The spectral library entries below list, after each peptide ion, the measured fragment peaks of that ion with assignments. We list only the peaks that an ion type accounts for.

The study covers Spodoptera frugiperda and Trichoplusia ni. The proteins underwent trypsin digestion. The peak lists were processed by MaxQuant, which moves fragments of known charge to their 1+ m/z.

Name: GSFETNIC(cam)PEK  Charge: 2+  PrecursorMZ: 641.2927
1. 120.0810 : 994 "immonium F"
2. 129.1017 : 133 "y1-H2O"
3. 147.1127 : 213 "y1"
4. 274.1184 : 140 "b3-H2O"
5. 373.2087 : 636 "y3"
6. 533.2432 : 515 "y4"
7. 646.3225 : 238 "y5"
8. 760.3665 : 168 "y6"
9. 861.4234 : 1000 "y7"
10. 972.4398 : 116 "y8-H2O"
11. 990.4551 : 222 "y8"
Confidence in the match: very strong

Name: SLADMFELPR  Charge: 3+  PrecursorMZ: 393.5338
1. 120.0811 : 1000 "immonium F"
2. 173.1288 : 748 "a2"
3. 175.1189 : 375 "y1"
4. 201.1230 : 312 "b2"
5. 255.1461 : 420 "y2-NH3"
6. 272.1720 : 626 "y2"
7. 385.2574 : 488 "y3"
8. 387.1884 : 344 "b4"
9. 496.2900 : 290 "y4-H2O"
10. 514.2993 : 832 "y4"
11. 661.3719 : 224 "y5"
Confidence in the match: very strong

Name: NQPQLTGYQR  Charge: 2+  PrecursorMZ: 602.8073
1. 175.1194 : 42 "y1"
2. 226.0820 : 91 "b2-NH3"
3. 226.1187 : 109 "int. QP"
4. 243.1089 : 104 "b2"
5. 473.2426 : 29 "y8-NH3++"
6. 481.7570 : 137 "y8++"
7. 523.2658 : 94 "y4"
8. 624.3163 : 161 "y5"
9. 737.3927 : 224 "y6"
10. 865.4609 : 92 "y7"
11. 962.5063 : 1000 "y8"
Confidence in the match: very strong